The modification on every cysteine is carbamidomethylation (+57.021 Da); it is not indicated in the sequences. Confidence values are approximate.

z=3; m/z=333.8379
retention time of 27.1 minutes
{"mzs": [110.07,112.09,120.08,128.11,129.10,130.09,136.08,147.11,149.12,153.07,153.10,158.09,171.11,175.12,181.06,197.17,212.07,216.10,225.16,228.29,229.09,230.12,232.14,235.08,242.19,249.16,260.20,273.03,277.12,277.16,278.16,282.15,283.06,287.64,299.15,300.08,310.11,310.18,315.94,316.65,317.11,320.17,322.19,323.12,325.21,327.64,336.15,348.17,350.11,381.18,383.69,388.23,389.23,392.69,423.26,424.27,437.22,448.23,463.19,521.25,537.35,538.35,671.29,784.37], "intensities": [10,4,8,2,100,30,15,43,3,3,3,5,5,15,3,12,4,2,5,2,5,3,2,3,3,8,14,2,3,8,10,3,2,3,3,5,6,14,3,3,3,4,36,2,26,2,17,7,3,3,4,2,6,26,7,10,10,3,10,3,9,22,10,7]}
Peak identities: 322.19 y2, 392.69 y6^2+, 336.15 y5^2+, 175.12 y1, 110.07 imm H, 463.19 int. LD(-h2o)HD, 437.22 y3, 671.29 y5, 120.08 imm F, 348.17 int. LD(-h2o)H, 784.37 y6, 158.09 y1-NH3, 383.69 y6-H2O^2+, 112.09 imm R-NH3, 350.11 int. D(-h2o)HD, 287.64 y4^2+, 448.23 y7-NH3^2+, 282.15 b5^2+
Shortlist:
1. SKLD(-h2o)HDFR, probable
Modified residues: dehydration on D4
Precursor mass error: -1.5 ppm
Bonds covered: 6 of 7
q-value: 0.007
Residues the ladder does not order: S1-K2

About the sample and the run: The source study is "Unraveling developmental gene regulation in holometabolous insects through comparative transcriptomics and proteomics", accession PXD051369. Sample species: Bombyx mori. Sample conditions: material: whole animal; time: egg, freshly laid (white); stage: egg. Protease for the digest: trypsin. For these measurements the instrument was Orbitrap Exploris 480 and fragmentation was done by HCD.